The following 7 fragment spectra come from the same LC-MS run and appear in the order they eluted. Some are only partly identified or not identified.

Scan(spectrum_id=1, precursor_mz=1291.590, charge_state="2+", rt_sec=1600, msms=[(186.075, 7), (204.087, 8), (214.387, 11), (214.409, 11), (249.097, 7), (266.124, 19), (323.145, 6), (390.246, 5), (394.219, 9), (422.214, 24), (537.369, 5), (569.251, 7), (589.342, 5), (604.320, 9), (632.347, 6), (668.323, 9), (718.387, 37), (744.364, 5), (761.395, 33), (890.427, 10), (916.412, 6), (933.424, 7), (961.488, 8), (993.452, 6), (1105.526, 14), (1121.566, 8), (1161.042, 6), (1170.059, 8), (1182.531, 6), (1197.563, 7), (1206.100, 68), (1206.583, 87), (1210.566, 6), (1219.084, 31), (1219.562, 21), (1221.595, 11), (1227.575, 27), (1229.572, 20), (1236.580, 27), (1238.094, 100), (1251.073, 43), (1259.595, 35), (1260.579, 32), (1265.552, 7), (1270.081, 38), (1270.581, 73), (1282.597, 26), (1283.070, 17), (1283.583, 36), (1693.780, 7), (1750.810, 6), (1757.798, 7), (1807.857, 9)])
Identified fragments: 390.246 y3 | 589.342 y5 | 718.387 y6 | 890.427 y8 | 266.124 b2 | 323.145 b3 | 422.214 b4 | 569.251 b5 | 668.323 b6 | 249.097 b2-NH3 | 604.320 b6-CH4SO | 394.219 a4 | 1282.597 parent-NH3++
Putative peptide: HQGVM[Oxidation]VGMGLKDC[Carbamidomethyl]YVGDEAQSKR via the M+1 peak
How sure: probable, 85%
Cleavages seen: 9 of 22
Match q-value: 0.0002
Residues the ladder does not order: H1-Q2, G7-V15, G16-D17, A19-Q20, S21-R23

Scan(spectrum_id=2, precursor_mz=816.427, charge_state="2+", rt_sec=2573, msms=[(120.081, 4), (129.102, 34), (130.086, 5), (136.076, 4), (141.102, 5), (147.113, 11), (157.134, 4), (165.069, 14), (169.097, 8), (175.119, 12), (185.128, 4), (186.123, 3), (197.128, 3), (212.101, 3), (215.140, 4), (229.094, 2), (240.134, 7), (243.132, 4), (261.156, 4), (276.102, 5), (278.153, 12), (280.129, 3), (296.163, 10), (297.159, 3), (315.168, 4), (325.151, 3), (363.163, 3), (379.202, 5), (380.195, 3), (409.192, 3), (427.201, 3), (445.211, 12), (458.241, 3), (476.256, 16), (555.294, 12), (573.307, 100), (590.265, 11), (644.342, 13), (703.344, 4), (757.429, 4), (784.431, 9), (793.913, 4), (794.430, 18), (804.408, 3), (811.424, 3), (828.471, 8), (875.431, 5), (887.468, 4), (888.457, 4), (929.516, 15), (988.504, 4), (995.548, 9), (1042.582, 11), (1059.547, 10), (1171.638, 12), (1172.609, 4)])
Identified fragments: 147.113 y1 | 278.153 y2 | 379.202 y3 | 476.256 y4 | 573.307 y5 | 644.342 y6 | 757.429 y7 | 828.471 y8 | 929.516 y9 | 1042.582 y10 | 1171.638 y11 | 276.102 b2 | 590.265 b4 | 703.344 b5 | 875.431 b7 | 988.504 b8 | 1059.547 b9 | 129.102 y1-H2O | 130.086 y1-NH3 | 458.241 y4-H2O | 555.294 y5-H2O | 212.101 b2-CH4SO | 995.548 b9-CH4SO | 784.431 parent-CH4SO++ | 141.102 internal-AP-CO | 157.134 internal-AL-CO | 169.097 internal-AP | 185.128 internal-AL | 197.128 internal-IT-H2O | 215.140 internal-IT | 243.132 internal-EI | 296.163 internal-PPT | 315.168 internal-K[Carbamidomethyl]E | 427.201 internal-PPTM
Putative peptide: M[Oxidation]QK[Carbamidomethyl]EITALAPPTMK
How sure: favoured, 75%

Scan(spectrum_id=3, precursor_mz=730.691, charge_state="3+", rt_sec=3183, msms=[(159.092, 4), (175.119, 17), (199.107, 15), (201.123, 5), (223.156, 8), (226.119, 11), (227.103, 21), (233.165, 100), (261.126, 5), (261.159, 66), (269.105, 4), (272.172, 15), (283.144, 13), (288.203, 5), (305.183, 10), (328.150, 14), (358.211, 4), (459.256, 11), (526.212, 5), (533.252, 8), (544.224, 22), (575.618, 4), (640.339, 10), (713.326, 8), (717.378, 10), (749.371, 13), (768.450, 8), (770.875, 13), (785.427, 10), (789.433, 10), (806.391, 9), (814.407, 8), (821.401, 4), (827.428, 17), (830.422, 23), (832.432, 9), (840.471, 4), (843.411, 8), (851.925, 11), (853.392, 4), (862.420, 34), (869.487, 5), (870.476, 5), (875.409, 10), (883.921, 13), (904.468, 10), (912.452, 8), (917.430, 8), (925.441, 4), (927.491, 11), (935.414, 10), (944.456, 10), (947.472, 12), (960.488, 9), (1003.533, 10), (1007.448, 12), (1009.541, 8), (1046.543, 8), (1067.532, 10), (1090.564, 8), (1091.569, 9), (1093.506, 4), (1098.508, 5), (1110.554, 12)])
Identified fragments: no assignments
Putative peptide: unknown

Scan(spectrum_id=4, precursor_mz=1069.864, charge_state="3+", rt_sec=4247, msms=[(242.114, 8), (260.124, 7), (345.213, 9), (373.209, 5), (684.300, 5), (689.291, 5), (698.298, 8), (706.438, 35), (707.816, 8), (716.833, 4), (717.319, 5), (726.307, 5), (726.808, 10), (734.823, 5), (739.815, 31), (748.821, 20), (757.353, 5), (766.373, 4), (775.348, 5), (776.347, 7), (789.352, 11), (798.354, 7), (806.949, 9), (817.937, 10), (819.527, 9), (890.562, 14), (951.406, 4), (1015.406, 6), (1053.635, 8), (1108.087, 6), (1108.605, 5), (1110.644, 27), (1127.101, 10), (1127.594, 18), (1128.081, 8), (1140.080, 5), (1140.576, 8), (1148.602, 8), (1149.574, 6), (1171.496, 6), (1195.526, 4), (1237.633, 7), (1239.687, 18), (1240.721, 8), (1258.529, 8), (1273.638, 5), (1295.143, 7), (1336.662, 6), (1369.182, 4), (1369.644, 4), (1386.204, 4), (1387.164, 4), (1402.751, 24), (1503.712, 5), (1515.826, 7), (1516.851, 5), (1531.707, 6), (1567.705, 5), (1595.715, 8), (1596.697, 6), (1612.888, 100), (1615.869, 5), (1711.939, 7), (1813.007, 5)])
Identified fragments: 706.438 y6 | 819.527 y7 | 890.562 y8 | 1110.644 y10 | 1239.687 y11 | 1402.751 y12 | 1515.826 y13 | 1612.888 y14 | 806.949 y14++ | 1813.007 y16 | 1295.143 y24++ | 260.124 b3 | 373.209 b4 | 1015.406 b10 | 1171.496 b12 | 1258.529 b13 | 698.298 b14++ | 748.821 b15++ | 1595.715 b16 | 798.354 b16++ | 345.213 y6-NH3++ | 242.114 b3-H2O | 951.406 b10-CH4SO | 689.291 b14-H2O++ | 739.815 b15-H2O++ | 1531.707 b16-CH4SO | 789.352 b16-H2O++ | 1567.705 a16
Putative peptide: TTGIVM[Oxidation]DSGDGVSHTVPIYEGYALPHAILR with a sodium ion in place of a proton (+21.982 Da); the site is not settled
How sure: probable, 90%

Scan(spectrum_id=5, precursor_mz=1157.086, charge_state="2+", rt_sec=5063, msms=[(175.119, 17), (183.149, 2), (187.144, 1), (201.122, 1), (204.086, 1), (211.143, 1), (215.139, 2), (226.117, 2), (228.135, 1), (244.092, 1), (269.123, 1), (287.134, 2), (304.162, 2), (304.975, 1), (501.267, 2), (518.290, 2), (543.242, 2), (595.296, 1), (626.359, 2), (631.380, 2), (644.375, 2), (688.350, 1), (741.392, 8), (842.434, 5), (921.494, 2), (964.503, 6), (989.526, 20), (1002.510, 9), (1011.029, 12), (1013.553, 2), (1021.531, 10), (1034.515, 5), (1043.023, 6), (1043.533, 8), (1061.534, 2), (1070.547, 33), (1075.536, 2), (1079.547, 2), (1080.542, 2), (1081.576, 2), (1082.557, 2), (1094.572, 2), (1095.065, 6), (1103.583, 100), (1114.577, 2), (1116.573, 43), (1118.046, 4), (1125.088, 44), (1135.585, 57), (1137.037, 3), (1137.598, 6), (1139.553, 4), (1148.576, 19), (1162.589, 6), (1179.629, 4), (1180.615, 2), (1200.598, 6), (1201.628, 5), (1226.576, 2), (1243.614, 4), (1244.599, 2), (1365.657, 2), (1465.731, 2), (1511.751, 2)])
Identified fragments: 175.119 y1 | 304.162 y2 | 518.290 y4 | 631.380 y5 | 1080.542 y8 | 1243.614 y9 | 1043.023 y17++ | 626.359 b6 | 741.392 b7 | 1070.547 b10 | 287.134 y2-NH3 | 501.267 y4-NH3 | 1226.576 y9-NH3 | 1011.029 y17-CH4SO++ | 1034.515 y17-NH3++ | 201.122 a2 | 1125.088 parent-CH4SO++ | 1148.576 parent-NH3++ | 1043.533 y17++ isotope
Putative peptide: LDLAGRDLTDYM[Oxidation]MK[Carbamyl]ILTER
How sure: uncertain, 45%
Next best: LDLAGRDLTDYMM[Oxidation]K[Carbamyl]ILTER (uncertain, 45%)
The fragments leave the site open.

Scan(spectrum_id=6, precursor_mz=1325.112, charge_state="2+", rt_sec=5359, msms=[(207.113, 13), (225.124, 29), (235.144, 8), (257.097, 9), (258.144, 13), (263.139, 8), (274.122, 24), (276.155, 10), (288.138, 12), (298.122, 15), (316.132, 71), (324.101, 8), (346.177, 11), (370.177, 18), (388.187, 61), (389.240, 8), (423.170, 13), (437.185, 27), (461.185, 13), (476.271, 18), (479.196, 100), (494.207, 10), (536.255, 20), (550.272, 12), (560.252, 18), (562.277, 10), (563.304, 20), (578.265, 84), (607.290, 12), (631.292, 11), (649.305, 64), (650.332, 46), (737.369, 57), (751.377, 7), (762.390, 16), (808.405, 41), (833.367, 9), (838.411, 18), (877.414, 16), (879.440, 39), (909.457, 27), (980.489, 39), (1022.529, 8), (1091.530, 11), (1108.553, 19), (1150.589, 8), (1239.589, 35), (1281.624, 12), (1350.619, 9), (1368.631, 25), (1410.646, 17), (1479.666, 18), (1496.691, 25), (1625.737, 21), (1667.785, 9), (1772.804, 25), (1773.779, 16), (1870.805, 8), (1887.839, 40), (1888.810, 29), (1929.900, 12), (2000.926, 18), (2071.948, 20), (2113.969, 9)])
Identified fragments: 276.155 y2 | 389.240 y3 | 476.271 y4 | 563.304 y5 | 650.332 y6 | 737.369 y7 | 808.405 y8 | 879.440 y9 | 980.489 y10 | 1108.553 y11 | 1239.589 y12 | 1368.631 y13 | 1496.691 y14 | 1625.737 y15 | 1772.804 y16 | 1887.839 y17 | 2000.926 y18 | 2071.948 y19 | 316.132 b2 | 479.196 b3 | 578.265 b4 | 649.305 b5 | 762.390 b6 | 877.414 b7 | 258.144 y2-H2O | 1091.530 y11-NH3 | 1350.619 y13-H2O | 1479.666 y14-NH3 | 1870.805 y17-NH3 | 298.122 b2-H2O | 461.185 b3-H2O | 560.252 b4-H2O | 631.292 b5-H2O | 288.138 a2 | 550.272 a4 | 235.144 internal-YV-CO | 263.139 internal-YV | 324.101 internal-C[Carbamidomethyl]Y | 423.170 internal-C[Carbamidomethyl]YV | 494.207 internal-C[Carbamidomethyl]YVA
Putative peptide: [Acetyl]-LC[Carbamidomethyl]YVALDFEQEMQTAASSSSLEK
How sure: favoured, 80%

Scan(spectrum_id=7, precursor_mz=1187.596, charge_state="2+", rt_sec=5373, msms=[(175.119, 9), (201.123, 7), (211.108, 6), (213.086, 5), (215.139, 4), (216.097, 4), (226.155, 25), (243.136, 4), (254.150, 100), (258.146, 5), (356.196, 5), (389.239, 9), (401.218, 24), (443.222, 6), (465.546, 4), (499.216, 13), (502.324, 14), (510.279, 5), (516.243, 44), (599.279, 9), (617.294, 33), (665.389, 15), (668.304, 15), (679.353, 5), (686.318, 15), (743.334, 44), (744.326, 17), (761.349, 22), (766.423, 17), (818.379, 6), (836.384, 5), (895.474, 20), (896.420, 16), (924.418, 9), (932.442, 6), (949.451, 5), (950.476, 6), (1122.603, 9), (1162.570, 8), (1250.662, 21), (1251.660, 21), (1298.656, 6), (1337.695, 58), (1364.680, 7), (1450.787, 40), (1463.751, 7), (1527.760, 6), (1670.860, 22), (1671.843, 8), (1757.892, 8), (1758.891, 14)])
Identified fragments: 389.239 y3 | 502.324 y4 | 665.389 y5 | 766.423 y6 | 895.474 y7 | 1122.603 y9 | 1250.662 y11 | 1337.695 y12 | 1450.787 y13 | 1670.860 y15 | 1757.892 y16 | 254.150 b2 | 401.218 b3 | 516.243 b4 | 617.294 b5 | 761.349 b7 | 924.418 b8 | 258.146 y2-H2O | 499.216 b4-NH3 | 599.279 b5-H2O | 686.318 b6-H2O | 743.334 b7-H2O | 744.326 b7-NH3 | 226.155 a2 | 896.420 a8 | 201.123 internal-IS | 215.139 internal-IE-CO | 216.097 internal-SGA | 243.136 internal-IE | 1251.660 y11 isotope | 1758.891 y16 isotope
Putative peptide: [Delta:H(2)C(2)]-INFDTSGYISGANIETYLLEK
How sure: probable, 90%
Cleavages seen: 15 of 20
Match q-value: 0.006
Residues the ladder does not order: I1-N2, G11-A12, N13-I14, L19-K21

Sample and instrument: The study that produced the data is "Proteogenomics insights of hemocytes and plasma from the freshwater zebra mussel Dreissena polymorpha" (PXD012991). The sample derives from Dreissena polymorpha. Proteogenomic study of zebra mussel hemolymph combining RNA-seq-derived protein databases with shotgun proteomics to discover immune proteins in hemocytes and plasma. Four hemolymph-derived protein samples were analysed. Digestion protease: trypsin. MS instrument: Q Exactive.